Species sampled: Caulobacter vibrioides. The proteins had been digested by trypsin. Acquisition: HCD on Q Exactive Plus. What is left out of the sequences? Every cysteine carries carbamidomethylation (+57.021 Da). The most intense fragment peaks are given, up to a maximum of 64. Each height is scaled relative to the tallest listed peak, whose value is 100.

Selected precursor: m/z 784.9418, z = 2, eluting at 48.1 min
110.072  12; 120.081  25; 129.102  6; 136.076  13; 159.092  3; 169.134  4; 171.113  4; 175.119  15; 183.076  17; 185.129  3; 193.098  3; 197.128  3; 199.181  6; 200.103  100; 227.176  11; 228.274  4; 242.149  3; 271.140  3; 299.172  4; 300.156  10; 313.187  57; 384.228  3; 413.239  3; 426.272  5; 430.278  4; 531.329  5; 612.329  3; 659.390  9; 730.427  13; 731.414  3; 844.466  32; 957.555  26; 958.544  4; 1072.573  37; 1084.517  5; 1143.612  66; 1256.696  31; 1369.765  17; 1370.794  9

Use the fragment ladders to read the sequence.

Precursor record: m/z 784.9418 | charge 2+ | neutral mass 1567.869 Da.

y series | from C-terminus | start H2O + H+ (19.018):
y1 175.119: +156.101 = R
y(n) 430.278: +255.159 = possibly R + V (order not shown)
y(n) 531.329: +101.051 = T
y(n) 659.390: +128.061 = Q
y(n) 730.427: +71.037 = A
y(n) 844.466: +114.039 = N
y(n) 957.555: +113.089 = L/I
y(n) 1072.573: +115.018 = D
y(n) 1143.612: +71.039 = A
y(n) 1256.696: +113.084 = L/I
y(n) 1369.765: +113.069 = L/I
From: last y ion; to: whole peptide (MH+); difference: 199.11 = possibly A + Q (order not shown)

The b ions, taken from the N-terminus, build up from a proton (1.007):
b2 200.103: +199.096 = possibly A + Q (order not shown)
b3 313.187: +113.084 = L/I
b4 426.272: +113.085 = L/I
b6 612.329: +186.057 = possibly A + D, or E + G (order not shown)

Result: <199.096>LLADLNAQT<255.159>R, incomplete where a mass is shown. L = Leu or Ile.

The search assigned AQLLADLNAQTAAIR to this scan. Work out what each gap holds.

199.096: AQ, 199.096 by calculation
255.159: AAI, 255.158 by calculation
Whole peptide: calculated 1567.868 Da, measured 1567.869.

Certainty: almost certain, 99%
Fragment matches:
* 175.119 = y1
* 183.076 = b2-NH3
* 185.129 = int LA
* 199.181 = int LL-CO
* 200.103 = b2
* 227.176 = int LL
* 242.149 = int QL
* 299.172 = int LNA
* 300.156 = int LAD
* 313.187 = b3
* 413.239 = int LLAD
* 426.272 = b4
* 430.278 = y4
* 531.329 = y5
* 612.329 = b6
* 659.390 = y6
* 730.427 = y7
* 844.466 = y8
* 957.555 = y9
* 1072.573 = y10
* 1143.612 = y11
* 1256.696 = y12
* 1369.765 = y13